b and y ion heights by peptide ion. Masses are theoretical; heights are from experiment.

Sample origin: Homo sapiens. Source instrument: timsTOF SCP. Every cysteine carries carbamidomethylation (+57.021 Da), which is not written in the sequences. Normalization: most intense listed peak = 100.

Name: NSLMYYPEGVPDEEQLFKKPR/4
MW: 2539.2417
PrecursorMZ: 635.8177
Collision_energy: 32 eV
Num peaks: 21
272.172 16 y2
315.166 44 b3
400.267 56 y3
446.207 82 b4
458.790 47 y7++
528.362 21 y4
587.833 44 y9++
609.270 50 b5
645.346 24 y10++
675.430 19 y5
693.872 100 y11++
743.407 22 y12++
771.917 20 y13++
772.333 8 b6
788.514 10 y6
836.439 32 y14++
884.965 38 y15++
916.573 24 y7
1048.028 10 y17++
1055.450 15 b9
1174.658 12 y9

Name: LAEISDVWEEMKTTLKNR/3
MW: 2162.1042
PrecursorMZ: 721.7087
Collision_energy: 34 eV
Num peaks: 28
289.162 12 y2
314.171 100 b3
366.722 30 y6++
417.257 20 y3
427.255 39 b4
430.769 67 y7++
496.289 39 y8++
514.287 33 b5
530.341 35 y4
560.811 28 y9++
625.332 35 y10++
629.314 32 b6
631.389 13 y5
718.372 53 y11++
728.383 5 b7
732.436 22 y6
767.906 31 y12++
825.419 27 y13++
860.531 19 y7
868.935 32 y14++
914.462 25 b8
925.477 45 y15++
989.999 56 y16++
991.572 13 y8
995.004 16 b17++
1025.517 25 y17++
1120.614 5 y9
1435.736 14 y11

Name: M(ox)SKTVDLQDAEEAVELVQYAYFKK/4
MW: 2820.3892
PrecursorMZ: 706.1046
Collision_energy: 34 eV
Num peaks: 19
275.208 29 y2
339.660 86 b6++
396.202 100 b7++
422.276 69 y3
464.217 98 b4
474.253 63 y7++
523.787 56 y8++
563.286 58 b5
585.340 38 y4
644.850 61 y10++
656.377 22 y5
678.313 86 b6
682.306 54 b12++
717.824 62 b13++
791.397 38 b7
858.946 59 y14++
947.499 64 y7
951.978 59 y16++
1046.567 60 y8

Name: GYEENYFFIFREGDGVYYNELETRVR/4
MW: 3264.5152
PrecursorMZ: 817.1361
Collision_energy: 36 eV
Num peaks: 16
221.092 34 b2
266.172 100 y4++
350.135 42 b3
451.756 45 y7++
479.177 43 b4
531.336 32 y4
590.309 55 y9++
593.220 29 b5
671.841 6 y10++
749.886 34 y12++
756.284 45 b6
773.463 30 y6
835.910 36 y14++
884.386 35 b14++
903.352 27 b7
1016.548 29 y8

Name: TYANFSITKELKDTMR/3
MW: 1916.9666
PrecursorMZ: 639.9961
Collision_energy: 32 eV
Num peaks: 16
265.118 19 b2
306.159 49 y2
336.155 41 b3
407.207 26 y3
510.779 33 y8++
522.234 13 y4
561.303 42 y9++
650.329 93 y5
661.361 58 y11++
734.895 22 y12++
763.413 13 y6
791.917 100 y13++
827.435 45 y14++
892.456 29 y7
908.967 50 y15++
1321.714 27 y11

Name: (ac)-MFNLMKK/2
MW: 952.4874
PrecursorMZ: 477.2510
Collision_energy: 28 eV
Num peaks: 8
275.208 49 y2
321.127 30 b2
406.248 98 y3
435.170 21 b3
519.332 45 y4
548.254 34 b4
633.375 89 y5
780.444 100 y6